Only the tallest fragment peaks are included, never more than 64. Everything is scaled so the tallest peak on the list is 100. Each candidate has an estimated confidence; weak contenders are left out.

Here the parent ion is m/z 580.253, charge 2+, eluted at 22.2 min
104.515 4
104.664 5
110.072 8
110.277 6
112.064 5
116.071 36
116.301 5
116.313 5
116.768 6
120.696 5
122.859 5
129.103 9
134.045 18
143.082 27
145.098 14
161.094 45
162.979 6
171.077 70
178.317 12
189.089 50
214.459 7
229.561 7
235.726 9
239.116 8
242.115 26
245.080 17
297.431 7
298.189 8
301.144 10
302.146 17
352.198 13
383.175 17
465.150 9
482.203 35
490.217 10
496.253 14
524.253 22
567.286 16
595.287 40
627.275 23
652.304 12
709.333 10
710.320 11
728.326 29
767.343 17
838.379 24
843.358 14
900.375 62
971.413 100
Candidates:
1. STAGDTHLGGED, probability 0.99
Mods: none
Elemental formula: C45H70N14O22
Calculated monoisotopic mass: 1158.4789 Da
Matched intensity: 54%
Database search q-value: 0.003
Observed mass: 1158.491 Da
What each peak is: y10 (971.413); b2-H2O (171.077); y9 (900.375); b2 (189.089); a2 (161.094); y7 (728.326); b3-H2O (242.115); y6 (627.275); y1 (134.045); y2-H2O (245.080); y8 (843.358); internal THL (352.198); y7-H2O (710.320); y5 (490.217); internal TH (239.116); Imm-H (110.072)

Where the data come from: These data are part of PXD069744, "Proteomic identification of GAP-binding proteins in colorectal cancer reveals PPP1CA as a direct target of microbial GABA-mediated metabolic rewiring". The specimen is from Homo sapiens. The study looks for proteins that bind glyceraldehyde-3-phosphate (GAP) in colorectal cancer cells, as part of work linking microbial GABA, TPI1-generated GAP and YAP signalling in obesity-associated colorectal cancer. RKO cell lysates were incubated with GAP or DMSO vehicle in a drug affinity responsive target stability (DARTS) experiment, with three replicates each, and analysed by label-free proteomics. Sample details: strain: RKO; material: cell lysate; health: colorectal cancer; treatment: vehicle (DMSO). Enzyme: trypsin. Spectra from Orbitrap Fusion Lumos, fragmentation method HCD.